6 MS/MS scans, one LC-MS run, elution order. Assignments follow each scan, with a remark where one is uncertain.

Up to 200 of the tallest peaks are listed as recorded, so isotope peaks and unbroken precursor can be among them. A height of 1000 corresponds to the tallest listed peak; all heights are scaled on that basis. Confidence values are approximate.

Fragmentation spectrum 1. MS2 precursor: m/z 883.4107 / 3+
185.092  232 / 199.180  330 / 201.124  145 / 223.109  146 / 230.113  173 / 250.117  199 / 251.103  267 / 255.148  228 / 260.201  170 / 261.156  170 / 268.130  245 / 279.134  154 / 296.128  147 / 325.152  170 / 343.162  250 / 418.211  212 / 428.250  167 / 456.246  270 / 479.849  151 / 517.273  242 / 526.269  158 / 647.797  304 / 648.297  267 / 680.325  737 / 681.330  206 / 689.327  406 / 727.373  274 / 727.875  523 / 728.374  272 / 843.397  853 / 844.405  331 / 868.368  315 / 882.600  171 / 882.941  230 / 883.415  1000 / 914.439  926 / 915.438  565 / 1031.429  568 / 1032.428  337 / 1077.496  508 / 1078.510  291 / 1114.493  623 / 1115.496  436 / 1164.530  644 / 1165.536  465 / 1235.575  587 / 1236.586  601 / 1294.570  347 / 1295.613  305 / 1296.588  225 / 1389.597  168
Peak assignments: internal TV at 201.124, a2 at 223.109, b2 at 251.103, internal NLD at 343.162, internal PTVAS at 456.246, y4 at 517.273, b11-H2O++ at 647.797, b11-H2O++ isotope at 648.297, y5 at 680.325, y5 isotope at 681.330, b6 at 689.327, y6 at 843.397, y6 isotope at 844.405, y7 at 914.439, y7 isotope at 915.438, y8 at 1077.496, b9 at 1114.493, b9 isotope at 1115.496, y9 at 1164.530, y9 isotope at 1165.536, y10 at 1235.575, y10 isotope at 1236.586, b11-H2O at 1294.570
Matches:
1. YSTSHIYFDPTVASYAYYNLDR as its M+2 isotope (probable, 90%)
Monoisotopic mass: 2645.2074 Da

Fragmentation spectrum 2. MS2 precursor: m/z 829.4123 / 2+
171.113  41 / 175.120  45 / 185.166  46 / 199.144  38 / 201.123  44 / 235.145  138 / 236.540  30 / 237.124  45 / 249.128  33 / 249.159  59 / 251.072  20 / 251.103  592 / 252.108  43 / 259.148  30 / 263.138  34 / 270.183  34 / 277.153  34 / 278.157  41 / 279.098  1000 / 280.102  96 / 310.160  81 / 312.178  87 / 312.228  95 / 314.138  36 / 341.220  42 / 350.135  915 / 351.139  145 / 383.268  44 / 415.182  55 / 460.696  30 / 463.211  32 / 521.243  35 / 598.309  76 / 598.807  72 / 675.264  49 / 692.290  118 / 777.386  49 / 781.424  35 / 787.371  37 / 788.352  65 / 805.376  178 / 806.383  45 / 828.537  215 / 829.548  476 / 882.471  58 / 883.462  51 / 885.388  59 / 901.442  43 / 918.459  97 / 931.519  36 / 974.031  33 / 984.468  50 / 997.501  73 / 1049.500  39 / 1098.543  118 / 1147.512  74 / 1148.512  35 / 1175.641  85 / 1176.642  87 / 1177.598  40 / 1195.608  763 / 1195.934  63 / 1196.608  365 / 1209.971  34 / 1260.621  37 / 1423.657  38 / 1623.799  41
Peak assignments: a2 at 251.103, a2 isotope at 252.108, y2 at 278.157, b2 at 279.098, b2 isotope at 280.102, internal NIL at 341.220, b3 at 350.135, b3 isotope at 351.139, internal PTDT at 415.182, b4 at 463.211, y10++ at 598.309, y10++ isotope at 598.807, internal PTDTYN at 692.290, y6 at 781.424, y7 at 882.471, y8 at 997.501, y9 at 1098.543, y10-H2O at 1177.598, y10 at 1195.608, y10 isotope at 1196.608
Matches:
1. DYAIPTDTYNILMK (confident, 99%)
Monoisotopic mass: 1656.8069 Da; Precursor mass error: +1.9 ppm

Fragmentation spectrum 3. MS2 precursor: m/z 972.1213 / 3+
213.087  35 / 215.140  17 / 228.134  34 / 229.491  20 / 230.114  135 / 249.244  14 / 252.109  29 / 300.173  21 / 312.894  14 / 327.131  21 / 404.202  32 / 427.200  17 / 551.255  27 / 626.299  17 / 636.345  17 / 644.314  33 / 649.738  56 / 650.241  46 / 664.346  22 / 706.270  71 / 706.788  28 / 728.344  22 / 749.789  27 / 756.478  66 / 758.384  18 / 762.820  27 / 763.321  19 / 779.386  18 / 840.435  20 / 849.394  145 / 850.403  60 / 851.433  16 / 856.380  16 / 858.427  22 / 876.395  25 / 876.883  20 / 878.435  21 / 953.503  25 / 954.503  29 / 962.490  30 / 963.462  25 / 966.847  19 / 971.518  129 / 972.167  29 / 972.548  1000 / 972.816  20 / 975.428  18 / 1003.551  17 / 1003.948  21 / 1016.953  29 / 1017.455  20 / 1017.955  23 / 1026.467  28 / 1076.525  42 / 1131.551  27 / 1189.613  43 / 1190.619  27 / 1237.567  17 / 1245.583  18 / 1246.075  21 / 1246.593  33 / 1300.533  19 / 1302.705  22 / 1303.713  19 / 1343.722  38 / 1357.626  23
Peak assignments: internal PDN at 327.131, y3 at 404.202, b13++ at 749.789, y7 at 849.394, y7 isotope at 850.403, y8 at 962.490, y9 at 1076.525, y10 at 1189.613, y10 isotope at 1190.619, b22-H2O++ at 1246.593, y11 at 1302.705, y11 isotope at 1303.713
Matches:
1. LSPDNC(cam)ESDVDHELIINIPFNSPC(cam)K as its M+1 isotope (probable, 85%)
Monoisotopic mass: 2912.3321 Da

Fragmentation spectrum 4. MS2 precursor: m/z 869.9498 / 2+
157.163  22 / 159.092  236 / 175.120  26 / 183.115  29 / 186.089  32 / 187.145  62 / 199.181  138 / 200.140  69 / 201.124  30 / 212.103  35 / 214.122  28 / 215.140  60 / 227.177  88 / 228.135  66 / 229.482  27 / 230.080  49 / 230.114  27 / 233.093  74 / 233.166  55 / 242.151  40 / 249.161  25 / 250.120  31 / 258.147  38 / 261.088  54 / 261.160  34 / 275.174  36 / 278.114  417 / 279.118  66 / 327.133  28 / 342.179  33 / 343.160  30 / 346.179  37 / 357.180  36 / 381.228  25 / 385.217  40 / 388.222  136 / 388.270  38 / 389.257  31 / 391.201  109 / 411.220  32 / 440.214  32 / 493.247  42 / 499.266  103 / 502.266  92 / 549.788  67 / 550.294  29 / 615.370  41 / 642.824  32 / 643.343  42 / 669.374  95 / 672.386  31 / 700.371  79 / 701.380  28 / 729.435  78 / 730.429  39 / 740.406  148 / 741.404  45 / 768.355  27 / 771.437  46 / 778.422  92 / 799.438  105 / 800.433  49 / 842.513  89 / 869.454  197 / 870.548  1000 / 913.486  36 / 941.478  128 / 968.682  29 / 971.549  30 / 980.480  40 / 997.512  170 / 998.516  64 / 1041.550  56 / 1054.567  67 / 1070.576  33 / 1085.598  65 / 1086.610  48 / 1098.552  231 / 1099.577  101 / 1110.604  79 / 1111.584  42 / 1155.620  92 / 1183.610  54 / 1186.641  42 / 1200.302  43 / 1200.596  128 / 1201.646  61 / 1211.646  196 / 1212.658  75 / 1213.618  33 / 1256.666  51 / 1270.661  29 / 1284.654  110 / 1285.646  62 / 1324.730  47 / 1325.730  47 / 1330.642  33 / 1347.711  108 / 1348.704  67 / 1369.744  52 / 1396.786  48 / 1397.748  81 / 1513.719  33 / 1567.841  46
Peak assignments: a2 at 250.120, y2-NH3 at 258.147, b2-NH3 at 261.088, y2 at 275.174, b2 at 278.114, b2 isotope at 279.118, b3 at 391.201, y6 at 729.435, y7 at 842.513, precursor++ at 869.454, y8 at 971.549, y9 at 1085.598, y9 isotope at 1086.610, y10-NH3 at 1183.610, y11-NH3 at 1330.642, y11 at 1347.711, y11 isotope at 1348.704
Matches:
1. YNLFDNEINNILQK as its M+1 isotope (confident, 99%)
Monoisotopic mass: 1736.8733 Da

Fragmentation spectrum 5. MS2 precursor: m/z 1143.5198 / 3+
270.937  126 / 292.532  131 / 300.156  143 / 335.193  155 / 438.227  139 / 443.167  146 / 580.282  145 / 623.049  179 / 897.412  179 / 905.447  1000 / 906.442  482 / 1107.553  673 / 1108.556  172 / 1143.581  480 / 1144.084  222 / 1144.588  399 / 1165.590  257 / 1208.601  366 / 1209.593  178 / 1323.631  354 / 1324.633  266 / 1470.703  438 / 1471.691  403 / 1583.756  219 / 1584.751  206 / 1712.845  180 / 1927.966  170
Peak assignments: b3 at 300.156, y3 at 335.193, y5 at 580.282, y8 at 905.447, y8 isotope at 906.442, y10 at 1165.590
Matches:
1. GIEFGSGFN(deam)GTYMFGSMHNDIFIPVENMSTK (possible, 45%)
2. GIEFGSGFNGTYMFGSMHN(deam)DIFIPVENMSTK (unlikely, 10%)
3. GIEFGSGFNGTYMFGSMHNDIFIPVENMSTK as its M+1 isotope (unlikely, 5%)

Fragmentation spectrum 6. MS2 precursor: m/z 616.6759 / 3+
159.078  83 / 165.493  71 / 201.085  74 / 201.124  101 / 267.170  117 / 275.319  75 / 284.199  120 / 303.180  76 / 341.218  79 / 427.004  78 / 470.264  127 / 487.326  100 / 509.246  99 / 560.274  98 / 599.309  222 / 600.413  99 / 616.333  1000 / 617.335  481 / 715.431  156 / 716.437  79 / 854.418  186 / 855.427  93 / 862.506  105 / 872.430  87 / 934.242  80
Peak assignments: internal AGLV at 341.218, y5 at 487.326, b5 at 509.246, y6 at 600.413, y7 at 715.431, y7 isotope at 716.437, b8-H2O at 854.418, b8-H2O isotope at 855.427, y8 at 862.506, b8 at 872.430
Matches:
1. SNVHAYLSIFDIAGLVK as its M+1 isotope (probable, 90%)
Monoisotopic mass: 1845.9989 Da

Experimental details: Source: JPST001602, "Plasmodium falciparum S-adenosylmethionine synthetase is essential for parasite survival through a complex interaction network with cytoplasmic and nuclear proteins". Experimental condition: organism: Plasmodium falciparum; strain: NF54; extract: streptavidin pull-down of biotinylated proteins; method: nanoLC-MS/MS Orbitrap Exploris 480 DDA positive mode. The proteins had been digested by trypsin. Fragmentation = HCD.